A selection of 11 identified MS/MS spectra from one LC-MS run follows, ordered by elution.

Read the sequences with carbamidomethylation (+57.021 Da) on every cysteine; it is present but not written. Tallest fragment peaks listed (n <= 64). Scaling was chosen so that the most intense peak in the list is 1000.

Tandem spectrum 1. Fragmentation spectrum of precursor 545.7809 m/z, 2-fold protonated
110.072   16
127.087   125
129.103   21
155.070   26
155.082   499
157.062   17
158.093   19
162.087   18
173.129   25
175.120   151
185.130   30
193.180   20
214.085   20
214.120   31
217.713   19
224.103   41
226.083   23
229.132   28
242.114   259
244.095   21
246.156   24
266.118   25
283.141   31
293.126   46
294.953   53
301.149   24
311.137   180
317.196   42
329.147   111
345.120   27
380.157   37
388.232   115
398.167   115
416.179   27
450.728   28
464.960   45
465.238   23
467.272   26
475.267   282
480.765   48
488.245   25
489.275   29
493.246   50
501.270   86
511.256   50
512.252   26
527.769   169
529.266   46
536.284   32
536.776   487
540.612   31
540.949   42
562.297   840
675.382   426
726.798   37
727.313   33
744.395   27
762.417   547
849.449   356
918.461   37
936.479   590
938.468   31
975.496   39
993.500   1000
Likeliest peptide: PGSSSLSSAAAR, firm
Monoisotopic mass: 1089.5415 Da | Explained intensity: 85% | Measured neutral mass: 1089.547 Da
Labelled peaks:
127.09	a2
155.08	b2
158.09	y1-NH3
175.12	y1
214.12	a3
224.10	b3-H2O
229.13	y2-NH3
242.11	b3
246.16	y2
301.15	a4
311.14	b4-H2O
317.20	y3
329.15	b4
388.23	y4
398.17	b5-H2O
416.18	b5
475.27	y5
488.25	y11-H2O(2+)
501.27	a6
511.26	b6-H2O
529.27	b6
536.78	parent-H2O(2+)
562.30	y6
675.38	y7
762.42	y8
849.45	y9
918.46	y10-H2O
936.48	y10
975.50	y11-H2O
993.50	y11

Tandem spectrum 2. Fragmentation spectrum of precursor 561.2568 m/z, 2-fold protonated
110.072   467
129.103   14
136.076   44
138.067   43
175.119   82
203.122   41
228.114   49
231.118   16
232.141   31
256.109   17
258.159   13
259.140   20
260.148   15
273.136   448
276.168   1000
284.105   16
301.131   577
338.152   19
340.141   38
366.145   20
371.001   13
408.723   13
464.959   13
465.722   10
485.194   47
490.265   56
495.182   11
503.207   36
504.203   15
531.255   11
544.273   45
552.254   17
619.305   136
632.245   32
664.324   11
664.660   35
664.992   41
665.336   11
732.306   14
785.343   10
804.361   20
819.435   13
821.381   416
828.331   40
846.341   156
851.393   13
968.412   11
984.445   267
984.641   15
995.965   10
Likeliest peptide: HYAMDN(deam)ITR, good
Monoisotopic mass: 1120.4971 Da | Explained intensity: 84% | Measured neutral mass: 1120.499 Da
Labelled peaks:
110.07	imm. H
136.08	imm. Y
175.12	y1
258.16	y2-H2O
259.14	y2-NH3
273.14	a2
276.17	y2
301.13	b2
485.19	b4-H2O
503.21	b4
552.25	parent-H2O(2+)
619.31	y5
804.36	y7-NH3
821.38	y7
828.33	b7-H2O
846.34	b7
984.45	y8

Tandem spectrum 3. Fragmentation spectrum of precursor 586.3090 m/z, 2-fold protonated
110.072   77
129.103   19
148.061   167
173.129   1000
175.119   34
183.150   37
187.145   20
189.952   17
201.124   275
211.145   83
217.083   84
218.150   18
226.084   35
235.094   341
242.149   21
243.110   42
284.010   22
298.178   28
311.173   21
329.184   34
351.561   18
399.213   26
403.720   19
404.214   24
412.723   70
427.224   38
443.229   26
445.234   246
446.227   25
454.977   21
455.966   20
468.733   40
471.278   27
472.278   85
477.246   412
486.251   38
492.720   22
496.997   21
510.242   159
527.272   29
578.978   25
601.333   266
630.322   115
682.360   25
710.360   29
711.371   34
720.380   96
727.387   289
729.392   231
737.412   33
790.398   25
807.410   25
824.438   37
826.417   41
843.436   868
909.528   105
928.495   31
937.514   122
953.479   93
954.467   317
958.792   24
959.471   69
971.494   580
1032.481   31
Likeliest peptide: SLQNQRPLSE, firm
Monoisotopic mass: 1170.5993 Da | Explained intensity: 80% | Measured neutral mass: 1170.603 Da
Labelled peaks:
148.06	y1
173.13	a2
183.15	internal PL-CO
201.12	b2
211.15	internal PL
217.08	y2-H2O
235.09	y2
242.15	internal LQ
243.11	internal QN
298.18	internal PLS
311.17	b3-H2O
329.18	b3
399.21	internal NQR
403.72	b7-H2O(2+)
404.21	b7-NH3(2+)
412.72	b7(2+)
427.22	y4-H2O
443.23	b4
445.23	y4
477.25	y8-H2O(2+)
486.25	y8(2+)
527.27	internal QNQR
601.33	y5
710.36	b6-NH3
727.39	b6
729.39	y6
807.41	b7-NH3
824.44	b7
843.44	y7
953.48	y8-H2O
954.47	y8-NH3
971.49	y8

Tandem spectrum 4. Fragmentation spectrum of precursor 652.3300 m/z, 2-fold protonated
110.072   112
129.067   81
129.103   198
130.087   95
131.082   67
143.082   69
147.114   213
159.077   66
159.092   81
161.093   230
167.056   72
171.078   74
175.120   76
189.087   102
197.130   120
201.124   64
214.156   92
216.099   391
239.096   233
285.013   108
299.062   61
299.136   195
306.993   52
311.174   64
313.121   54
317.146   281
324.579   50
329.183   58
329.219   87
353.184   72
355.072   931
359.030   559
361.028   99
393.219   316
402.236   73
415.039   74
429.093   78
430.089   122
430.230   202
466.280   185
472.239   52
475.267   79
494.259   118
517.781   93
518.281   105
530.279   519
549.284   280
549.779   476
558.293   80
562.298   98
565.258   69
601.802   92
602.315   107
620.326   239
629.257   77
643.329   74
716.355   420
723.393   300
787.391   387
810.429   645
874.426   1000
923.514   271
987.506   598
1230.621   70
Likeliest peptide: TSQLSAWHM(ox)VK, firm
Monoisotopic mass: 1302.6391 Da | Explained intensity: 70% | Measured neutral mass: 1302.645 Da
Labelled peaks:
110.07	imm. H
129.10	y1-H2O
130.09	y1-NH3
131.08	internal SA-CO
147.11	y1
159.08	internal SA
159.09	imm. W
161.09	a2
171.08	b2-H2O
189.09	b2
201.12	internal LS
216.10	internal SQ
299.14	b3-H2O
311.17	internal SQL-H2O
317.15	b3
329.18	internal SQL
329.22	y3-CH4SO
393.22	y3
402.24	a4
430.23	b4
466.28	y4-CH4SO
494.26	y8(2+)
530.28	y4
549.28	y9-H2O(2+)
549.78	y9-NH3(2+)
558.29	y9(2+)
601.80	y10(2+)
620.33	parent-CH4SO(2+)
643.33	parent-H2O(2+)
716.36	y5
723.39	y6-CH4SO
787.39	y6
810.43	y7-CH4SO
874.43	y7
923.51	y8-CH4SO
987.51	y8

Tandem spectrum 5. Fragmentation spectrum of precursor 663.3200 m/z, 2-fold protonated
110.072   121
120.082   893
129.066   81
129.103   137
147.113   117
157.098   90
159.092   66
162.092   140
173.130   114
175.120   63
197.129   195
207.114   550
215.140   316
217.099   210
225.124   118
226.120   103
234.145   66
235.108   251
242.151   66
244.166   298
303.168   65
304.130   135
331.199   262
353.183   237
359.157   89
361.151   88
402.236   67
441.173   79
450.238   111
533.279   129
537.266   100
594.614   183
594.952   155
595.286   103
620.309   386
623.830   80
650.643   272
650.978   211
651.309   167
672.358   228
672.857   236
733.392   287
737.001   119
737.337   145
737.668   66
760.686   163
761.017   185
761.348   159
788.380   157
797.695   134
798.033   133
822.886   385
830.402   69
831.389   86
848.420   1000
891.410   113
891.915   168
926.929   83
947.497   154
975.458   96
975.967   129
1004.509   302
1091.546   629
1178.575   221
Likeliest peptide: FSSGVDLSMASPK, good
Monoisotopic mass: 1324.6333 Da | Explained intensity: 52% | Measured neutral mass: 1324.625 Da
Labelled peaks:
120.08	imm. F
129.10	y1-H2O
147.11	y1
157.10	internal GV
207.11	a2
217.10	b2-H2O
235.11	b2
244.17	y2
304.13	b3-H2O
331.20	y3
359.16	internal SGVD
361.15	b4-H2O
402.24	y4
533.28	y5
537.27	y11-H2O(2+)
620.31	y6
733.39	y7
831.39	y8-NH3
848.42	y8
947.50	y9
1004.51	y10
1091.55	y11
1178.58	y12

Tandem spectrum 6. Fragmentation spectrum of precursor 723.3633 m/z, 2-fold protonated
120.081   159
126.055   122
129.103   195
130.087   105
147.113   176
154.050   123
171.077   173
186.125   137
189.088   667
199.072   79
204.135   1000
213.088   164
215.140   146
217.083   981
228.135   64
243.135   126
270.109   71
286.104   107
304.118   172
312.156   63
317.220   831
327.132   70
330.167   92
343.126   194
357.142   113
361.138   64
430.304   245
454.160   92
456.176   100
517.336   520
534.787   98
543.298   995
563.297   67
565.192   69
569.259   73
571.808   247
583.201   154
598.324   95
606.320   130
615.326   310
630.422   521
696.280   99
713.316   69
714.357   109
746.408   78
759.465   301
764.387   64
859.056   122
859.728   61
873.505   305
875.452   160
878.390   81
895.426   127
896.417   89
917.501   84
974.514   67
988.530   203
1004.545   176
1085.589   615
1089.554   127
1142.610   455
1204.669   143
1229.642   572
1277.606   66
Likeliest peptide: SESGPDNELSILGK, firm
Monoisotopic mass: 1444.7046 Da | Explained intensity: 81% | Measured neutral mass: 1444.712 Da
Labelled peaks:
129.10	y1-H2O
130.09	y1-NH3
147.11	y1
186.13	y2-H2O
189.09	a2
199.07	b2-H2O
204.14	y2
213.09	internal PD
215.14	internal EL-CO
217.08	b2
243.14	internal EL
270.11	internal GPD
286.10	b3-H2O
304.12	b3
312.16	internal ELS-H2O
317.22	y3
327.13	internal PDN
330.17	internal ELS
343.13	b4-H2O
357.14	internal SGPD
361.14	b4
430.30	y4
456.18	internal PDNE
517.34	y5
534.79	y10-NH3(2+)
543.30	y10(2+)
563.30	y11-NH3(2+)
569.26	internal PDNEL
571.81	y11(2+)
606.32	y12-H2O(2+)
615.33	y12(2+)
630.42	y6
714.36	parent-H2O(2+)
759.47	y7
873.51	y8
988.53	y9
1085.59	y10
1142.61	y11
1229.64	y12

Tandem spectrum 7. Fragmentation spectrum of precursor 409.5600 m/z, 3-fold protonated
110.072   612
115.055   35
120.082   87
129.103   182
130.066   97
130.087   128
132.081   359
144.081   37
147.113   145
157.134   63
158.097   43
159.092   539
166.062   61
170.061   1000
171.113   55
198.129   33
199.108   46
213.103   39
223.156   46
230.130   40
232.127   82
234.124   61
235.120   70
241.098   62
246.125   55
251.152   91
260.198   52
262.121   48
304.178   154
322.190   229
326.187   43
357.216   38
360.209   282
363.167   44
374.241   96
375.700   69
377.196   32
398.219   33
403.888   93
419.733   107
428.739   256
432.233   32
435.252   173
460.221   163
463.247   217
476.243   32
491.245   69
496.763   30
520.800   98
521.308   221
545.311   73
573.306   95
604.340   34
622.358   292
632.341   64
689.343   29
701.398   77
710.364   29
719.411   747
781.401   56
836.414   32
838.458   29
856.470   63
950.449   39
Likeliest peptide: WAIHPTFNLK, good
Monoisotopic mass: 1225.6608 Da | Explained intensity: 62% | Measured neutral mass: 1225.658 Da
Labelled peaks:
110.07	imm. H
120.08	imm. F
129.10	y1-H2O
130.09	y1-NH3
147.11	y1
159.09	imm. W
171.11	internal PT-CO
199.11	internal PT
223.16	internal IH-CO
230.13	a2
234.12	internal FN-CO
235.12	internal HP
251.15	internal IH
260.20	y2
262.12	internal FN
322.19	internal AIH
357.22	y3-NH3
360.21	y6(2+)
363.17	internal TFN
374.24	y3
403.89	parent-NH3(3+)
419.73	y7-H2O(2+)
428.74	y7(2+)
460.22	internal PTFN
520.80	y9(2+)
521.31	y4
573.31	internal PTFNL
622.36	y5
701.40	y6-H2O
719.41	y6
838.46	y7-H2O
856.47	y7
950.45	b8-NH3

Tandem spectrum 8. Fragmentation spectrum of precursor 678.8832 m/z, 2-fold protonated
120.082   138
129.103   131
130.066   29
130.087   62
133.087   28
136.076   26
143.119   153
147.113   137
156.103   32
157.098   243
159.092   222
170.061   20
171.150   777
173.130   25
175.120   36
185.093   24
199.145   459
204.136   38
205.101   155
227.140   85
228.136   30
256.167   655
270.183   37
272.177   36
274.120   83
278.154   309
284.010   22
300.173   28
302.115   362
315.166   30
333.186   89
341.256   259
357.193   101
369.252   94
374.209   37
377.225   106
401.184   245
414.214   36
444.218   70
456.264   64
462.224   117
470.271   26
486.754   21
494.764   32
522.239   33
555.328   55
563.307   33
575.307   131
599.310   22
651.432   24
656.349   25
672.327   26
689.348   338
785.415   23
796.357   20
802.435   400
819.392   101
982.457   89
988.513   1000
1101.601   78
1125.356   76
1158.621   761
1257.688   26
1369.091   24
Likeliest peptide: VVGIWLNLEEGK, firm
Monoisotopic mass: 1355.7449 Da | Explained intensity: 71% | Measured neutral mass: 1355.752 Da
Labelled peaks:
129.10	y1-H2O
130.09	y1-NH3
147.11	y1
157.10	internal VG
159.09	imm. W
171.15	a2
199.15	b2
204.14	y2
228.14	internal LN
256.17	b3
270.18	internal VGI
272.18	internal IW-CO
300.17	internal IW
315.17	y3-H2O
341.26	a4
357.19	internal GIW
369.25	b4
414.21	internal WLN
456.26	internal VGIW
462.22	y4
494.76	y8(2+)
555.33	b5
575.31	y5
672.33	y6-NH3
689.35	y6
785.42	y7-NH3
802.44	y7
988.51	y8
1101.60	y9
1158.62	y10
1257.69	y11

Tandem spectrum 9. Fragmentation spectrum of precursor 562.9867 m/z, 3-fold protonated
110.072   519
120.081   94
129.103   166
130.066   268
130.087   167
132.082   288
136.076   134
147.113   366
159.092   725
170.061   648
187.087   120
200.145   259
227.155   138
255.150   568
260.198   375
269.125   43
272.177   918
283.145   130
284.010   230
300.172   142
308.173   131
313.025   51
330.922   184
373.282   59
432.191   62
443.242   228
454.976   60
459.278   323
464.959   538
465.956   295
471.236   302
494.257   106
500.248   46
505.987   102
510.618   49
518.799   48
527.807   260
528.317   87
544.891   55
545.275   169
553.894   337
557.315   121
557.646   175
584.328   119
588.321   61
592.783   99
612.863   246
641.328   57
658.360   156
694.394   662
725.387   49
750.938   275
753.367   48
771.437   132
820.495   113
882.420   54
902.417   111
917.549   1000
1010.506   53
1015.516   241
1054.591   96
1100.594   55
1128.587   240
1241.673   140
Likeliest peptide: WLYGLHPGNYLIIK, firm
Monoisotopic mass: 1685.9293 Da | Explained intensity: 55% | Measured neutral mass: 1685.938 Da
Labelled peaks:
110.07	imm. H
129.10	y1-H2O
130.09	y1-NH3
136.08	imm. Y
147.11	y1
159.09	imm. W
260.20	y2
269.13	internal PGN
272.18	a2
300.17	b2
308.17	internal GLH
373.28	y3
432.19	internal PGNY
459.28	y8(2+)
471.24	internal YGLH
527.81	y9(2+)
545.28	internal PGNYL
557.32	parent-NH3(3+)
557.65	parent-NH3(3+) 13C
592.78	b10-NH3(2+)
612.86	y11(2+)
658.36	internal PGNYLI
694.39	y12(2+)
750.94	y13(2+)
820.50	y7
917.55	y8

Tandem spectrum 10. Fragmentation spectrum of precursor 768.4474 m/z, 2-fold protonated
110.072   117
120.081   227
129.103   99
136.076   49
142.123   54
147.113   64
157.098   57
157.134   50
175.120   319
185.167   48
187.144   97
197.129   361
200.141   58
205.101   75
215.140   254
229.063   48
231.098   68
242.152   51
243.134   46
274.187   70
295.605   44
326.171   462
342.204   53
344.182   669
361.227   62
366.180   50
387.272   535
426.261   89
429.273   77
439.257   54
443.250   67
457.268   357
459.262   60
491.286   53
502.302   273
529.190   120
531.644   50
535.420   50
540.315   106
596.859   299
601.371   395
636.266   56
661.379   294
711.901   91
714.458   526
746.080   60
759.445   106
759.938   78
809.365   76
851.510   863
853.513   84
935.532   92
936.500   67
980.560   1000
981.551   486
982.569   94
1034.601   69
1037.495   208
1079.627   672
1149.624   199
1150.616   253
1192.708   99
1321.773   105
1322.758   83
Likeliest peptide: LTELVEHLVDIVR, firm
Monoisotopic mass: 1534.8719 Da | Explained intensity: 77% | Measured neutral mass: 1534.880 Da
Labelled peaks:
110.07	imm. H
175.12	y1
187.14	a2
197.13	b2-H2O
215.14	b2
231.10	internal TE
243.13	internal EL
274.19	y2
326.17	b3-H2O
342.20	internal ELV
344.18	b3
366.18	internal VEH
387.27	y3
426.26	y7(2+)
429.27	a4
439.26	b4-H2O
443.25	internal TELV
457.27	b4
459.26	b8-H2O(2+)
502.30	y4
540.32	y9(2+)
596.86	y10(2+)
601.37	y5
661.38	y11(2+)
711.90	y12(2+)
714.46	y6
759.45	parent-H2O(2+)
759.94	parent-NH3(2+)
851.51	y7
935.53	b8
980.56	y8
1034.60	b9
1079.63	y9
1149.62	b10
1192.71	y10
1321.77	y11

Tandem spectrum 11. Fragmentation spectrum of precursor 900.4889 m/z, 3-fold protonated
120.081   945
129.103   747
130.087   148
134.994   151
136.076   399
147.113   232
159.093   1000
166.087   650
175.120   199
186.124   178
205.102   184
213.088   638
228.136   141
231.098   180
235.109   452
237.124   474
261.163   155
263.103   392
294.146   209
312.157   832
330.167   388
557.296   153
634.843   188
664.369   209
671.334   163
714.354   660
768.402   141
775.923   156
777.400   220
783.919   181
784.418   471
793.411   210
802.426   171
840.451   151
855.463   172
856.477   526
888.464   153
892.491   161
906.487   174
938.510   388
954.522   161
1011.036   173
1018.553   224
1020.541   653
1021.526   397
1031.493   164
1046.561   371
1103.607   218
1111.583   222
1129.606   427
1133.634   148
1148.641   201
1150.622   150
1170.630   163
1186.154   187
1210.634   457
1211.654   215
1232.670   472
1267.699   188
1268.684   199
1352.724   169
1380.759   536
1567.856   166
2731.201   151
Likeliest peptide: ETVLGSDRPGVVGIWLNLEEGKLAF, firm
Monoisotopic mass: 2698.4330 Da | Explained intensity: 45% | Measured neutral mass: 2698.445 Da
Labelled peaks:
120.08	imm. F
159.09	imm. W
166.09	y1
186.12	internal GK
213.09	b2-H2O
228.14	internal LN
231.10	b2
237.12	y2
312.16	b3-H2O
330.17	b3
664.37	y6
783.92	b15(2+)
793.41	y7
840.45	b16(2+)
888.46	b17-H2O(2+)
906.49	y8
1018.55	b19(2+)
1020.54	y9
1111.58	b11
1133.63	y10
1210.63	b12
1267.70	b24(2+)
1380.76	b14

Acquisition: The sample was taken from Homo sapiens. Spectra were acquired by HCD fragmentation.